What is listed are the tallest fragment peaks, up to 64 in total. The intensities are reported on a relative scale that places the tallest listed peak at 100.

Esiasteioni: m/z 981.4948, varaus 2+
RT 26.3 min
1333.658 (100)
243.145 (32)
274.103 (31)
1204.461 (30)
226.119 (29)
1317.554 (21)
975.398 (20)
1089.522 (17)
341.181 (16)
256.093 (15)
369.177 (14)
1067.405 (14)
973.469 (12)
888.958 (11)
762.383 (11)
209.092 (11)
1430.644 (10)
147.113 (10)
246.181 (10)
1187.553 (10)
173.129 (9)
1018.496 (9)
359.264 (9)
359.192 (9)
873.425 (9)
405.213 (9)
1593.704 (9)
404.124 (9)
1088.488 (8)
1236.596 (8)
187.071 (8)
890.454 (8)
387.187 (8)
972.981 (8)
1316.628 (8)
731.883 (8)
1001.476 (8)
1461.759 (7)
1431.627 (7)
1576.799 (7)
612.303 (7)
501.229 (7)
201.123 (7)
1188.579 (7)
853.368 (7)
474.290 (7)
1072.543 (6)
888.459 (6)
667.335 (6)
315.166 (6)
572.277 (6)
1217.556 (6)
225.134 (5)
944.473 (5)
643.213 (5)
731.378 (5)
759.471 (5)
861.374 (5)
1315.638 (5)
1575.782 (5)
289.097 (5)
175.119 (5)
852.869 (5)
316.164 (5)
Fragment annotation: 147.113 (y(1)), 246.181 (y(2)), 359.264 (y(3)), 474.290 (y(4)), 762.383 (y(6)), 1018.496 (y(8)), 1089.522 (y(9)), 1236.596 (y(10)), 1333.658 (y(11)), 667.335 (y(11)²⁺), 1461.759 (y(12)), 731.378 (y(12)²⁺), 1575.782 (y(13)), 888.459 (y(15)²⁺), 187.071 (b(2)), 274.103 (b(3)), 387.187 (b(4)), 501.229 (b(5)), 944.473 (b(9)), 1072.543 (b(10)), 873.425 (y(7)-NH3), 1001.476 (y(8)-NH3), 1315.638 (y(11)-H2O), 1316.628 (y(11)-NH3), 256.093 (b(3)-H2O), 369.177 (b(4)-H2O), 612.303 (b(6)-NH3), 359.192 (a(4)), 972.981 (p-NH3²⁺), 173.129 (internal SI-CO), 201.123 (internal SI), 243.145 (internal NK), 289.097 (internal QC(cam)), 315.166 (internal SIN), 316.164 (internal PFA), 404.124 (internal C(cam)QD), 731.883 (y(12)²⁺+i), 888.958 (y(15)²⁺+i), 1576.799 (y(13)+i)
Ranked matches:
- ADSINKPFAQQC(cam)QDLVK - 0.99
Molecular formula: C84H136N24O28S; Calculated monoisotopic mass: 1960.9677 Da; Precursor error: +3.8 ppm; Cleavages seen: 14 of 16; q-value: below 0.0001; Protein's organism: Homo sapiens; Order not fixed by the main ion series: A1-D2, C12-Q13

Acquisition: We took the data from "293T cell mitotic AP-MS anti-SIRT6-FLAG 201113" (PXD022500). Species of origin: Homo sapiens. Sample details: strain: HEK293T; material: cells; treatment: paclitaxel (mitotic arrest); time: mitosis; medium: DMEM with 10% fetal bovine serum; extract: anti-FLAG immunoprecipitation, in-gel digest. Digestion: trypsin. The measurements used Q Exactive HF as the mass spectrometer and HCD for fragmentation.